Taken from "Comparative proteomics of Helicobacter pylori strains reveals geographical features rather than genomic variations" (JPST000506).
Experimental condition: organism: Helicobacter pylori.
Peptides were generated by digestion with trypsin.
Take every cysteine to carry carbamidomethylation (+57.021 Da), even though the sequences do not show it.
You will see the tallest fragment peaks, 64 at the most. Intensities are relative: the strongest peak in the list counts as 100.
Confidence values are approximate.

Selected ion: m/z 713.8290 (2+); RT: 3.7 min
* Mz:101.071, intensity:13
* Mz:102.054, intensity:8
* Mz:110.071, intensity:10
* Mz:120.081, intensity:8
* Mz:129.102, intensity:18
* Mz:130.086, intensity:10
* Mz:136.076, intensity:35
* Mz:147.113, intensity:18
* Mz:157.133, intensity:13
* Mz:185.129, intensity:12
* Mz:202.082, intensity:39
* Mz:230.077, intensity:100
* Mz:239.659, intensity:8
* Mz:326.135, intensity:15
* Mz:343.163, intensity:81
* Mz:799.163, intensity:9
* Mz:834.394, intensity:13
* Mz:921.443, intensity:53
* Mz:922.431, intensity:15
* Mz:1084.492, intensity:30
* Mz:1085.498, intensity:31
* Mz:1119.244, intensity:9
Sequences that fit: {"NDLYSMQAEEVK": "90%"}
Mods: none
Chemical formula: C60H95N15O23S
Calculated monoisotopic mass: 1425.6446 Da
Backbone bonds with an ion: 5 of 11
Protein: Trigger factor (tig, A0A518YFF3)
Protein positions: 324-335
Organism: Helicobacter pylori
Measured neutral mass: 1425.643 Da
Order taken from the database: N1-D2, M6-V11
Peak annotations: b2 at 230.077, b3 at 343.163, y8 at 921.443, a2 at 202.082, imm(Y) at 136.076, y9 isotope at 1085.498, y9 at 1084.492, y1-H2O at 129.102, y1 at 147.113, b3-NH3 at 326.135, imm(Q) at 101.071, y7 at 834.394, y1-NH3 at 130.086, imm(E) at 102.054